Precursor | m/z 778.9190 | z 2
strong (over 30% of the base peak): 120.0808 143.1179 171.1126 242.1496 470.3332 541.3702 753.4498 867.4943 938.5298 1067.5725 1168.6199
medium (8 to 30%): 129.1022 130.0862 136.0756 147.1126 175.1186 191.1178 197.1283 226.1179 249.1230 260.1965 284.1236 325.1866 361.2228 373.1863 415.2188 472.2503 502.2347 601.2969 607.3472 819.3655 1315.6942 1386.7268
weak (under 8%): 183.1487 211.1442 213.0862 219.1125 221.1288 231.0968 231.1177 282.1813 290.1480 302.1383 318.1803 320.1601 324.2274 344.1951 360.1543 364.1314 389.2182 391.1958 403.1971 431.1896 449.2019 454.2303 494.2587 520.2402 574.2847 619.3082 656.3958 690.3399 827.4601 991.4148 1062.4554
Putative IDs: none found
Observed mass: 1555.823 Da

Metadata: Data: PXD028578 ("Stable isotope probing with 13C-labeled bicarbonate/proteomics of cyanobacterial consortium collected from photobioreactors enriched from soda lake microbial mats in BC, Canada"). The biological source of the sample is Phormidium sp. OSCR. Sample details: material: cell pellet; treatment: 13C-bicarbonate (2% 13C); setting: stirred photobioreactor, 16:8 h light:dark. The protease here was trypsin. The measurements used Q Exactive as the mass spectrometer and HCD for fragmentation.